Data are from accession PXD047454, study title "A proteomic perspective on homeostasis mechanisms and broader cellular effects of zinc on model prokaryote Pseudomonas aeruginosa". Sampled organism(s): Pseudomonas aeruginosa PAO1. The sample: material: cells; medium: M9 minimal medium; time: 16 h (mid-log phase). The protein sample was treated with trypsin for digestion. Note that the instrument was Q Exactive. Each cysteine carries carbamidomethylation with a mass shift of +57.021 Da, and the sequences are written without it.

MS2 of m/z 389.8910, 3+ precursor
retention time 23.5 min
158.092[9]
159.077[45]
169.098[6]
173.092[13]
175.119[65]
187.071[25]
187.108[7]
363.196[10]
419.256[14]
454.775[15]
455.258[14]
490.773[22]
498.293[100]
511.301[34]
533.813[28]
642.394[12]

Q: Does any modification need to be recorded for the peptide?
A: No, nothing to report.

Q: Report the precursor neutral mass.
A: 1166.651 Da; that is (m/z − 1.00728) times 3.

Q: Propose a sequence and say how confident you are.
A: TASAGLRPAPAR
How sure: 0.99

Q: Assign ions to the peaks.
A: {"y1-NH3": 158.09, "internal AS": 159.08, "internal PA": 169.10, "b2": 173.09, "y1": 175.12, "y8^2+": 419.26, "y9^2+": 454.78, "y10^2+": 498.29, "y5": 511.30, "y11^2+": 533.81}

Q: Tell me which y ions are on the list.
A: y1, y5, y8, y9, y10 and y11.

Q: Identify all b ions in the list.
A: b2.